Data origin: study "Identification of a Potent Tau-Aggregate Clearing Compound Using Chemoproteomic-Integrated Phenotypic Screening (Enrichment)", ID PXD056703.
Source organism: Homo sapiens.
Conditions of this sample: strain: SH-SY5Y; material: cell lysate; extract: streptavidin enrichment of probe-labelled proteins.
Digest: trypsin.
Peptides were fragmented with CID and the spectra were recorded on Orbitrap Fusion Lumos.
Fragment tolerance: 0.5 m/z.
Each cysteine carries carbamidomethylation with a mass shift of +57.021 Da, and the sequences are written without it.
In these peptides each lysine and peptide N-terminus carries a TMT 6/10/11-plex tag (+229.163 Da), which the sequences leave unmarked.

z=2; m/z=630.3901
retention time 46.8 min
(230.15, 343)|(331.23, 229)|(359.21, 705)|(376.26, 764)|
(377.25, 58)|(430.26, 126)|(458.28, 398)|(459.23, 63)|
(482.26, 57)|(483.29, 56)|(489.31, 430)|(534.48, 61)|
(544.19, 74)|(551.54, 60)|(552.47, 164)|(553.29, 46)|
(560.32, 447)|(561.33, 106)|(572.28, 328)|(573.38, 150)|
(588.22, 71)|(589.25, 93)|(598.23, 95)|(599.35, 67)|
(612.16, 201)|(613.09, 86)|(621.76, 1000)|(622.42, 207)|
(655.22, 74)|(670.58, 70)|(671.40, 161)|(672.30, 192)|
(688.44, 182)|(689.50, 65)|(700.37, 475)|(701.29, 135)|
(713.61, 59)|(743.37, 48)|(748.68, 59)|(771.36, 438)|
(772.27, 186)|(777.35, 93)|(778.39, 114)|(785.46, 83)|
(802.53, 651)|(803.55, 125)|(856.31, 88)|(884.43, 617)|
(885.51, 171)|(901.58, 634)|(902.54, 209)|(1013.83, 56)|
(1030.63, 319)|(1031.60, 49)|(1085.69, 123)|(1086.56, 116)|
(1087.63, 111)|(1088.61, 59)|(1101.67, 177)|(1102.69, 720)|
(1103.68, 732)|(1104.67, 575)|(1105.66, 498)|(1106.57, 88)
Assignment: EVNQALK
Conf.: near certain, 99%
Other contenders: -
Modifications: only the fixed ones | Chemical formula: C50[13C]8H100N12[15N]2O16 | Calculated mass: 1258.7651 Da | Precursor mass error: +0.4 ppm | Backbone bonds with an ion: 6 of 6 | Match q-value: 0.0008 | Source protein: RUN and FYVE domain-containing protein 1 (RUFY1, Q96T51) | Organism: Homo sapiens | Observed mass: 1258.766 Da | Order not fixed by the main ion series: none
Fragment matches: precursor-H2O++ (621.76) | y1+ (376.26) | b1+ (359.21) | y5+ (802.53) | y6+ (901.58) | b6+ (884.43) | b4+ (700.37) | y3+ (560.32) | b5+ (771.36) | y2+ (489.31) | b2+ (458.28) | b3+ (572.28) | a1+ (331.23) | y6+ iso1 (902.54) | b5+ iso1 (772.27) | y4+ (688.44) | b6+ iso1 (885.51) | y4-NH3+ (671.40) | b3+ iso1 (573.38) | b4+ iso1 (701.29) | a2+ (430.26) | y5+ iso1 (803.55) | y3+ iso1 (561.33) | y5-NH3+ (785.46) | a3+ (544.19) | y4+ iso1 (689.50) | b2+ iso1 (459.23) | y1+ iso1 (377.25) | a5+ (743.37)